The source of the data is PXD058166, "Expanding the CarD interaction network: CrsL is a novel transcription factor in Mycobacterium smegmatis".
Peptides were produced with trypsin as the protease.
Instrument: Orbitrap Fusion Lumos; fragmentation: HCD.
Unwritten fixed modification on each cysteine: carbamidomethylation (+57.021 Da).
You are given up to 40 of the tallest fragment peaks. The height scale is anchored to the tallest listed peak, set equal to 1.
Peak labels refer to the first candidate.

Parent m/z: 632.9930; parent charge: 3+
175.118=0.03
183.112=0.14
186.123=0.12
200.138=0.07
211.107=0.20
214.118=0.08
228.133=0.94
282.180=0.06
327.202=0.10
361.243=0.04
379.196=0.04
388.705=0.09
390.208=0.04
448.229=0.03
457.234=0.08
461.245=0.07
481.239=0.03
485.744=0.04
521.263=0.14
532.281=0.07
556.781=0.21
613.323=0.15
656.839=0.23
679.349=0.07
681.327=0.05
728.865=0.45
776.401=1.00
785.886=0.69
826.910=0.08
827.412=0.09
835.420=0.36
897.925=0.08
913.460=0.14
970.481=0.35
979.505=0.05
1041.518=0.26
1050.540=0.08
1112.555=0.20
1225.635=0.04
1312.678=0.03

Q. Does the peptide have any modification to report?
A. Negative.

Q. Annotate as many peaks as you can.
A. y1 175.12, internal NV-CO 186.12, a2 200.14, b2-NH3 211.11, internal NV 214.12, b2 228.13, b3 327.20, y8²⁺ 388.71, y4 390.21, y9-H2O²⁺ 448.23, y9²⁺ 457.23, y5 461.25, b5-NH3 481.24, y10²⁺ 485.74, y11²⁺ 521.26, y6 532.28, y12²⁺ 556.78, y13²⁺ 613.32, y14²⁺ 656.84, y7 679.35, y16²⁺ 728.87, y8 776.40, y17²⁺ 785.89, y18-NH3²⁺ 826.91, y18-NH3²⁺+i 827.41, y18²⁺ 835.42, y9 913.46, y10 970.48, y11 1041.52, y12 1112.56, y13 1225.64, y14 1312.68

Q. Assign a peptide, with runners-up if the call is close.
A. LNVNGSSLAAGHPFAATGGR
Confidence: 0.99

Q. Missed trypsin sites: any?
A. Missed cleavages: none.

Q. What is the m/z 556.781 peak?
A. m/z 556.781 represents y12²⁺, namely the last 12 residues (AAGHPFAATGGR), charge 2+.

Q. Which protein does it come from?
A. 3-ketoacyl-CoA thiolase (MSMEG_0373, A0QPE8), residues 373 to 392.

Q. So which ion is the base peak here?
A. Identity of m/z 776.401: y8 - the last 8 residues (PFAATGGR), charge 1+.